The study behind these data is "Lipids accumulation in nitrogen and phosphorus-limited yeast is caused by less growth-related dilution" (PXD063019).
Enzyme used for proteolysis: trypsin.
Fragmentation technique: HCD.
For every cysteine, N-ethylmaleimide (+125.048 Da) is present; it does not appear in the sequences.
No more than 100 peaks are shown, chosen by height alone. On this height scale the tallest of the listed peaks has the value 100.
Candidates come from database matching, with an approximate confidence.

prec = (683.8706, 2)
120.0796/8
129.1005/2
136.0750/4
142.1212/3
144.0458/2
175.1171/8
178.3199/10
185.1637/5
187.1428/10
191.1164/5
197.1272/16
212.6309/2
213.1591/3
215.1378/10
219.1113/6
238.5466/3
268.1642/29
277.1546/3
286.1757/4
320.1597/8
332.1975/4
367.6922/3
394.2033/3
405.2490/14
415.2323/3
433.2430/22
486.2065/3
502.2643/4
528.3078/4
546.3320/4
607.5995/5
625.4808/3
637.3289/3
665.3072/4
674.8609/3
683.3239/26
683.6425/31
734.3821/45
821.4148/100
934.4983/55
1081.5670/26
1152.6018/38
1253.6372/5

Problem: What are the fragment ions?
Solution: Imm-F at 120.0796, Imm-Y at 136.0750, y1 at 175.1171, a2 at 187.1428, internal-AF-CO at 191.1164, b2-H2O at 197.1272, b2 at 215.1378, internal-AF at 219.1113, b3-H2O at 268.1642, internal-YL at 277.1546, b3 at 286.1757, internal-TAF at 320.1597, internal-AFI at 332.1975, y6(2+) at 367.6922, a4 at 405.2490, b4-H2O at 415.2323, b4 at 433.2430, b5 at 546.3320, y5 at 637.3289, prec-H2O(2+) at 674.8609, y6 at 734.3821, y7 at 821.4148, y8 at 934.4983, y9 at 1081.5670, y10 at 1152.6018, y11 at 1253.6372

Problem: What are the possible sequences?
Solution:
  LTAFISPYLADR [0.99]

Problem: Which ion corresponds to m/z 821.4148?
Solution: You are looking at y7 at m/z 821.4148, which corresponds to the last 7 residues (SPYLADR), charge 1+.

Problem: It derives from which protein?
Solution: Adenylyl-sulfate kinase (Rt10032_c06g2814, A0A511KEK0, Rhodotorula toruloides), residues 110 to 121 (other genes whose proteins hold it: 1).

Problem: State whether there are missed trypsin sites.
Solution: None present.